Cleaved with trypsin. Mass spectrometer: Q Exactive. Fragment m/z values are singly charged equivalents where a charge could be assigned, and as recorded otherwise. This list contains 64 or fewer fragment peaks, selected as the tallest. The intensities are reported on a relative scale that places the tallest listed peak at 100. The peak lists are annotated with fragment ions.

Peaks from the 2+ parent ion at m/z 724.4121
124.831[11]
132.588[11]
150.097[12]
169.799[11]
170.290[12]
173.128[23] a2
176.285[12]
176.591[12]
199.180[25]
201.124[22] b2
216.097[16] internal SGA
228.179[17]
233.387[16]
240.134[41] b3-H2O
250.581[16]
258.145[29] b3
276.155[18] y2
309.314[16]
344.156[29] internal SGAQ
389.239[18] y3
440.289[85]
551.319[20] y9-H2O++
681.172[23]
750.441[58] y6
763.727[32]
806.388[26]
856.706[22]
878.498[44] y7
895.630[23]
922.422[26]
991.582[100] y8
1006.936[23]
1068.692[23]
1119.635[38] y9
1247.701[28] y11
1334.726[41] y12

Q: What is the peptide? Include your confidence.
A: ISGAQIQTFLLEK
Est. probability: 99%

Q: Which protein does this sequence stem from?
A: Myosin-1 (VIII-1, Q9LHE9), residues 324 to 336; number of other genes with the same peptide: 10.

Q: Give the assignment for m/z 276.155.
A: m/z 276.155: y2, the last 2 residues (EK), charge 1+.